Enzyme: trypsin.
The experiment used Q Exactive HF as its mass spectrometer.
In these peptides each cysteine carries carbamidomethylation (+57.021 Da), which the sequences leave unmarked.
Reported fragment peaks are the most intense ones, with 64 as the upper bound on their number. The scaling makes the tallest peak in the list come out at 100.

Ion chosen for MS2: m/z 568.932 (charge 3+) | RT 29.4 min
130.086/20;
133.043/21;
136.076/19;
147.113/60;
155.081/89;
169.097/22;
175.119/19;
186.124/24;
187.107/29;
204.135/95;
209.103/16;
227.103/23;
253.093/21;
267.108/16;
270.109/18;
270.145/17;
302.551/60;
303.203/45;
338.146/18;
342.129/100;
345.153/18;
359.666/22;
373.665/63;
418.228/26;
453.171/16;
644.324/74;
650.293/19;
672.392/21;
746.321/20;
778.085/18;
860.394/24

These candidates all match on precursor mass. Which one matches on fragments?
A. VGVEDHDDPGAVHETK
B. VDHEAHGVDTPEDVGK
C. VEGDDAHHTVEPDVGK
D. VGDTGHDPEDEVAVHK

VDHEAHGVDTPEDVGK, labeled B.

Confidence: 99%
Marked peaks: 342.129 is PED internal; 204.135 is y2; 644.324 is y6; 373.665 is b7^2; 147.113 is y1; 303.203 is y3; 187.107 is a2; 418.228 is y4; 860.394 is y8; 186.124 is y2-H2O; 227.103 is PE internal; 253.093 is DH internal; 130.086 is y1-NH3; 746.321 is b7; 338.146 is HEA internal; 345.153 is b6^2; 267.108 is HE internal; 453.171 is DHEA internal; 209.103 is AH internal